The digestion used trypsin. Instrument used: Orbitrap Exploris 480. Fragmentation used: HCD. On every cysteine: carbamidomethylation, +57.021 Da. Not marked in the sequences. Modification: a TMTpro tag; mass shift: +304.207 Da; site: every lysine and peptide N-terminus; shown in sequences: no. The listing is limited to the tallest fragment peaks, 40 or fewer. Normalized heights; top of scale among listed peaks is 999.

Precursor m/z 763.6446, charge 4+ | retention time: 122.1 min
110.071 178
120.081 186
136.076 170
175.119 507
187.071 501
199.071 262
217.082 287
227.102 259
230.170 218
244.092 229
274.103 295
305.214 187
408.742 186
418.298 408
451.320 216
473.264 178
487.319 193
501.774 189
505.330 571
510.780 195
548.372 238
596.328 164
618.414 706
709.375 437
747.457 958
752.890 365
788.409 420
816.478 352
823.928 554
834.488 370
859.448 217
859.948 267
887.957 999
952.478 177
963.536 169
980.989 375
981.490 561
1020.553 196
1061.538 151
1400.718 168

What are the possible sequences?
LSLESEGAGEGAAASPELSALEEAFRR (confidence 0.99)

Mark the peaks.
{"imm. F": 120.081, "y1": 175.119, "int(EG)": 187.071, "int(ES-H2O)": 199.071, "int(ES)": 217.082, "int(PE)": 227.102, "int(GEG)": 244.092, "int(SEG)": 274.103, "whole tag": 305.214, "b1": 418.298, "b2-H2O": 487.319, "b2": 505.330, "y10 2+": 596.328, "b3": 618.414, "y12 2+": 709.375, "b4": 747.457, "y13 2+": 752.890, "y14 2+": 788.409, "b5-H2O": 816.478, "y15 2+": 823.928, "b5": 834.488, "y16 2+": 859.448, "y16 2+ 13C": 859.948, "y17 2+": 887.957, "y18 2+": 952.478, "b6": 963.536, "y19 2+": 980.989, "y19 2+ 13C": 981.490, "b7": 1020.553, "y9-NH3": 1061.538, "y12-NH3": 1400.718}

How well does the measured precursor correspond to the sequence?
The calculated m/z equals 763.6443; accordingly, the error equals +0.4 ppm.